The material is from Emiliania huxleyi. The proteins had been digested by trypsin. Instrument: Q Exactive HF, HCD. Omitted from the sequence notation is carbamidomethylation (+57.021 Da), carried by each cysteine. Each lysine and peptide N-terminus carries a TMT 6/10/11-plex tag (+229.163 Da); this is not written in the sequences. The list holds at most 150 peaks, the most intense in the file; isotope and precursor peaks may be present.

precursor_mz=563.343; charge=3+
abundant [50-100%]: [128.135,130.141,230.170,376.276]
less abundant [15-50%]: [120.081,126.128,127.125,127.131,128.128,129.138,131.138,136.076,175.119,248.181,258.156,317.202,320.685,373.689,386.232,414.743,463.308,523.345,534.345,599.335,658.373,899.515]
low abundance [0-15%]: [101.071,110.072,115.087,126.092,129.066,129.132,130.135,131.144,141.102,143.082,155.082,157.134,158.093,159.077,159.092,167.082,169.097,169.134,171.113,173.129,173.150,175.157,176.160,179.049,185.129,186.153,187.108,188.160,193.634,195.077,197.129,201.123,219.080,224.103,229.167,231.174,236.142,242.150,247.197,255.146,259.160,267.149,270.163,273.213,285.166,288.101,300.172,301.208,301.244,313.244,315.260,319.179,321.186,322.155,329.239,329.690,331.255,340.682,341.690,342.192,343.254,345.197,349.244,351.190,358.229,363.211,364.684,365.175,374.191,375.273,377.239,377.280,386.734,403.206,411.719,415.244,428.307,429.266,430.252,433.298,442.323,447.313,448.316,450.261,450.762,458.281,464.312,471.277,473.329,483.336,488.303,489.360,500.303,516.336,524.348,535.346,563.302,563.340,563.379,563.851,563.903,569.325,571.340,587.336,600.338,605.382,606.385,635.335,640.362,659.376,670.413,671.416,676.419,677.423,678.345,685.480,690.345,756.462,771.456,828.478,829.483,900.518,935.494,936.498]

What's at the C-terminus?
Lysine, K.

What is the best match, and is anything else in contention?
QAASALGALAAASK
Confidence: firm
Other candidates: none

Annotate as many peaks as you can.
101.071 [imm(Q)] | 126.128 [reporter ion] | 127.125 [reporter ion] | 127.131 [reporter ion] | 128.128 [reporter ion] | 128.135 [reporter ion] | 129.132 [reporter ion] | 129.138 [reporter ion] | 130.135 [reporter ion] | 130.141 [reporter ion] | 131.138 [reporter ion] | 131.144 [reporter ion] | 230.170 [whole tag] | 231.174 [whole tag isotope] | 242.150 [internal ALG] | 358.229 [b1] | 376.276 [y1] | 377.280 [y1 isotope] | 429.266 [b2] | 463.308 [y2] | 464.312 [y2 isotope] | 500.303 [b3] | 516.336 [y3-H2O] | 534.345 [y3] | 535.346 [y3 isotope] | 563.340 [p+++] | 569.325 [b4-H2O] | 587.336 [b4] | 605.382 [y4] | 606.385 [y4 isotope] | 640.362 [b5-H2O] | 658.373 [b5] | 659.376 [b5 isotope] | 676.419 [y5] | 677.423 [y5 isotope] | 771.456 [b6] | 828.478 [b7] | 829.483 [b7 isotope] | 899.515 [b8] | 900.518 [b8 isotope]

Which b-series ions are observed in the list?
b1, b2, b3, b4, b5, b6, b7 and b8.